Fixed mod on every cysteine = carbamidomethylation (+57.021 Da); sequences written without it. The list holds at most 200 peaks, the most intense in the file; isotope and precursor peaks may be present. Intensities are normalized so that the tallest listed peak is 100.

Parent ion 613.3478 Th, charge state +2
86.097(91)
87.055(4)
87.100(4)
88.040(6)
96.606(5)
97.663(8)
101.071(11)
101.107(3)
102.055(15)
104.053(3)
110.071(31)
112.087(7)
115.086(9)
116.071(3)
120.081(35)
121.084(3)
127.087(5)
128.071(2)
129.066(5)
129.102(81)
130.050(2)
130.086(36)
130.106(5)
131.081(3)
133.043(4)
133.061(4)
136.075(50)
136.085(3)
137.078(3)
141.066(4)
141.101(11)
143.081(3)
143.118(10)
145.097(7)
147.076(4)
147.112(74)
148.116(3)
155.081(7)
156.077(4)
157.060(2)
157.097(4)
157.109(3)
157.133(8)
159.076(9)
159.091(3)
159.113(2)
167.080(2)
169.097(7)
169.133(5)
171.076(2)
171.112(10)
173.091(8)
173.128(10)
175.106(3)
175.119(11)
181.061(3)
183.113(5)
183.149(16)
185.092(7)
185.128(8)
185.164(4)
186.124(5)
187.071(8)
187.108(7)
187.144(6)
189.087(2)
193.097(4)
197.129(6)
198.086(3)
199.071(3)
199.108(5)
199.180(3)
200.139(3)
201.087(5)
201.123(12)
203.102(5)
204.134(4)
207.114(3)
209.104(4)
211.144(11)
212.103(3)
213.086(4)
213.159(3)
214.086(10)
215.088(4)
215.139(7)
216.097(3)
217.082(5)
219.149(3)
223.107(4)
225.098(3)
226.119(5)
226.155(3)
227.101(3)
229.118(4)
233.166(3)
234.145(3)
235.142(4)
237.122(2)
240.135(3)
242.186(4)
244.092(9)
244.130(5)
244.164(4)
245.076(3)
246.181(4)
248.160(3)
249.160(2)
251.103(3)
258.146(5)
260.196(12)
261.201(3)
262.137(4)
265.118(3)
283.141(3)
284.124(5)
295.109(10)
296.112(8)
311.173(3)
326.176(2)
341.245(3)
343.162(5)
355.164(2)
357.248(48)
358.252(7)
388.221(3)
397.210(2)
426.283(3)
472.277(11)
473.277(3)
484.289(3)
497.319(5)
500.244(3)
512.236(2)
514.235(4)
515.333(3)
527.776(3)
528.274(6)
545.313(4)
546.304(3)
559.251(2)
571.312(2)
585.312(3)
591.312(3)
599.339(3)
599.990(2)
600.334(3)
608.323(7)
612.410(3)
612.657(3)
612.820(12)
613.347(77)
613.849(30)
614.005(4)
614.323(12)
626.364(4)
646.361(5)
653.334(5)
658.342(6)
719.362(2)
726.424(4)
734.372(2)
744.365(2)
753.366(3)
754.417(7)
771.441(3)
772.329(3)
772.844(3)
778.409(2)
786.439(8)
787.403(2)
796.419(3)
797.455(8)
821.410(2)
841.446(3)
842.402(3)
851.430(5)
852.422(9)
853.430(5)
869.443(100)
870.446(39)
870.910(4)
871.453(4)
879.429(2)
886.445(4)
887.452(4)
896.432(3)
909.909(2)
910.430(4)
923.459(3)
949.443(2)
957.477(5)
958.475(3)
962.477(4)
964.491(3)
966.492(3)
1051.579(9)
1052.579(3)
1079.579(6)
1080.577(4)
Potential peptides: {"RGLVAEGADPLK": "99%"}
Modified residues: none | Elemental formula: C53H92N16O17 | Calculated monoisotopic mass: 1224.6826 Da | Precursor error: -1.3 ppm | Share of listed intensity explained: 48% | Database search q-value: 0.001
What each peak is: [(147.112, "y1"), (260.196, "y2"), (357.248, "y3"), (472.277, "y4"), (600.334, "y6"), (426.283, "b4"), (497.319, "b5"), (626.364, "b6"), (754.417, "b8"), (869.443, "b9"), (966.492, "b10"), (1079.579, "b11"), (129.102, "y1-H2O"), (130.086, "y1-NH3"), (242.186, "y2-H2O"), (1051.579, "y11-H2O"), (851.430, "b9-H2O"), (852.422, "b9-NH3"), (726.424, "a8"), (841.446, "a9"), (613.347, "p 2+"), (244.092, "internal-GAD"), (284.124, "internal-ADP"), (397.210, "internal-ADPL"), (86.097, "L/I immonium"), (88.040, "D immonium"), (101.107, "K immonium"), (102.055, "E immonium"), (112.087, "R-NH3 immonium"), (87.100, "L/I immonium isotope"), (130.106, "y1-H2O isotope"), (148.116, "y1 isotope"), (261.201, "y2 isotope"), (358.252, "y3 isotope"), (473.277, "y4 isotope"), (613.849, "p 2+ isotope"), (853.430, "b9-NH3 isotope"), (870.446, "b9 isotope"), (871.453, "b9 2nd isotope"), (1052.579, "y11-H2O isotope"), (1080.577, "b11 isotope")]

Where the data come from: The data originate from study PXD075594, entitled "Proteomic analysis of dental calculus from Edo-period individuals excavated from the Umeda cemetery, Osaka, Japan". Calculus (<10 mg) decalcified with EDTA (Tryps-IN protocol); EDTA supernatant and washed pellet fractions digested with trypsin and Lys-C, C18 StageTip cleanup; LC-MS/MS on Orbitrap Q Exactive Plus. The sample: organism: Homo sapiens; material: dental calculus (archaeological). Proteins were digested with trypsin. The spectra come from Q Exactive Plus, and fragmentation was by HCD.